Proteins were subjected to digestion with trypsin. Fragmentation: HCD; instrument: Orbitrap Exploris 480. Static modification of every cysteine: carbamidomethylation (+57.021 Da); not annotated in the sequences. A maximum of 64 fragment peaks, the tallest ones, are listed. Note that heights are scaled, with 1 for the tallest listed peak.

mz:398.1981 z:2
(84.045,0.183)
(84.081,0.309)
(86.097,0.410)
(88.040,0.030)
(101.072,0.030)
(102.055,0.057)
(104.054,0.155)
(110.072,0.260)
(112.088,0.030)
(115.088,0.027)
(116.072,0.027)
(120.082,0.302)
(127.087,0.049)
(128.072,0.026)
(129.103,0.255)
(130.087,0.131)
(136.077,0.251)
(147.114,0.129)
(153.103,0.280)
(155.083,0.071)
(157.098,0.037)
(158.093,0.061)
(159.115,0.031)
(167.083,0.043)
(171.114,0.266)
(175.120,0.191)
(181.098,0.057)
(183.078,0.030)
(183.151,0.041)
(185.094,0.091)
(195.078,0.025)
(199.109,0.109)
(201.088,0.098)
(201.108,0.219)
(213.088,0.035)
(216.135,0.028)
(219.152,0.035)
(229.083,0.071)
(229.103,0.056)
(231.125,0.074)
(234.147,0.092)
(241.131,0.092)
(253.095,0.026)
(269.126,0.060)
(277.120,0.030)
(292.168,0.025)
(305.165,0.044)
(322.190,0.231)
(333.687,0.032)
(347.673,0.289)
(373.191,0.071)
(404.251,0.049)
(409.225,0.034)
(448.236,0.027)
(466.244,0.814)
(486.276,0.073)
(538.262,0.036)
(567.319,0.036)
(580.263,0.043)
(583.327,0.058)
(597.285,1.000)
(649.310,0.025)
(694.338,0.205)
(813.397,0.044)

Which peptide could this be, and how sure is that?
TPMGSFR (prob. 99%)

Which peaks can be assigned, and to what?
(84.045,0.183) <unassigned>
(84.081,0.309) <unassigned>
(86.097,0.410) <unassigned>
(88.040,0.030) <unassigned>
(101.072,0.030) <unassigned>
(102.055,0.057) <unassigned>
(104.054,0.155) <imm M>
(110.072,0.260) <unassigned>
(112.088,0.030) <imm R-NH3>
(115.088,0.027) <unassigned>
(116.072,0.027) <unassigned>
(120.082,0.302) <imm F>
(127.087,0.049) <unassigned>
(128.072,0.026) <unassigned>
(129.103,0.255) <unassigned>
(130.087,0.131) <unassigned>
(136.077,0.251) <unassigned>
(147.114,0.129) <unassigned>
(153.103,0.280) <unassigned>
(155.083,0.071) <unassigned>
(157.098,0.037) <unassigned>
(158.093,0.061) <y1-NH3>
(159.115,0.031) <unassigned>
(167.083,0.043) <unassigned>
(171.114,0.266) <a2>
(175.120,0.191) <y1>
(181.098,0.057) <b2-H2O>
(183.078,0.030) <unassigned>
(183.151,0.041) <unassigned>
(185.094,0.091) <unassigned>
(195.078,0.025) <unassigned>
(199.109,0.109) <b2>
(201.088,0.098) <unassigned>
(201.108,0.219) <int. PM-CO>
(213.088,0.035) <unassigned>
(216.135,0.028) <unassigned>
(219.152,0.035) <unassigned>
(229.083,0.071) <unassigned>
(229.103,0.056) <int. PM>
(231.125,0.074) <unassigned>
(234.147,0.092) <unassigned>
(241.131,0.092) <unassigned>
(253.095,0.026) <unassigned>
(269.126,0.060) <unassigned>
(277.120,0.030) <unassigned>
(292.168,0.025) <unassigned>
(305.165,0.044) <y2-NH3>
(322.190,0.231) <y2>
(333.687,0.032) <unassigned>
(347.673,0.289) <y6(2+)>
(373.191,0.071) <unassigned>
(404.251,0.049) <unassigned>
(409.225,0.034) <y3>
(448.236,0.027) <y4-H2O>
(466.244,0.814) <y4>
(486.276,0.073) <unassigned>
(538.262,0.036) <unassigned>
(567.319,0.036) <unassigned>
(580.263,0.043) <y5-NH3>
(583.327,0.058) <unassigned>
(597.285,1.000) <y5>
(649.310,0.025) <unassigned>
(694.338,0.205) <y6>
(813.397,0.044) <unassigned>